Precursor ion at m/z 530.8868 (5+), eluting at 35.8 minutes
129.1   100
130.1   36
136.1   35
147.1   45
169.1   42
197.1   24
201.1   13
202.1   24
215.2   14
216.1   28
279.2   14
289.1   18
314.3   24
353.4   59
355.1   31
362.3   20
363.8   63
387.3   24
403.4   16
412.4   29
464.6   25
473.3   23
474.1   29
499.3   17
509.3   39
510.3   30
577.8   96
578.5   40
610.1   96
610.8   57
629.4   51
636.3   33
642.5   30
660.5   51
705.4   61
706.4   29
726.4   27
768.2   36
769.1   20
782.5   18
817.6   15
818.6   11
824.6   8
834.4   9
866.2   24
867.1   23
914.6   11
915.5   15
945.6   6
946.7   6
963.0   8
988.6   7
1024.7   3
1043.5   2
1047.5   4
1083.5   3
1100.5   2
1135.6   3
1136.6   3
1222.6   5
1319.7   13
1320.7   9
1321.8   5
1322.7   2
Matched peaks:
147.1: y_1 +K
636.3: y_6
387.3: y_7 2+ +H
988.6: y_9 +SQ
1135.6: y_10 +F
1222.6: y_11 +S
1319.7: y_12 +P
660.5: y_12 2+
768.2: y_14 2+ +SK
817.6: y_15 2+ +V
866.2: y_16 2+ +P
577.8: y_16 3+
914.6: y_17 2+ +P
610.1: y_17 3+
963.0: y_18 2+ +P
642.5: y_18 3+
202.1: b_2 +SN
289.1: b_3 +S
629.4: b_6 +LKV
726.4: b_7 +P
363.8: b_7 2+
412.4: b_8 2+ +P
509.3: b_10 2+ +PP
129.1: y_1-H2O
1136.6: y_10 iso1
1320.7: y_12 iso1
Putative peptide: SNSLKVPPPPVSKPSFSQHSLASMK
Confidence: 99%
Chemical formula: C118H192N32O35S
Calculated mass: 2649.3949 Da
Mass error: +1.0 ppm
Share of listed intensity explained: 52%
Observed mass: 2649.398 Da
Order taken from the database: S1-N2, L4-V6, S12-K13, S17-Q18, S20-M24

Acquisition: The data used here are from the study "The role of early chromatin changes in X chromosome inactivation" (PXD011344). The sample analysed here came from Mus musculus. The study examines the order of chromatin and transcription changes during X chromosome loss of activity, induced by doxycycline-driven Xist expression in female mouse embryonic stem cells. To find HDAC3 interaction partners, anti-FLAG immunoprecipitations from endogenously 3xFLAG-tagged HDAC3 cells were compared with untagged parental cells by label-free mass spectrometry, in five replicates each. The sample: strain: TX1072 female embryonic stem cell line or derived clone; material: embryonic stem cell nuclear extract; extract: anti-FLAG immunoprecipitation, on-bead digest. Digestion was done with trypsin. Fragment spectra were generated by HCD and measured on Orbitrap Fusion. Fragment tolerance: 0.5 m/z.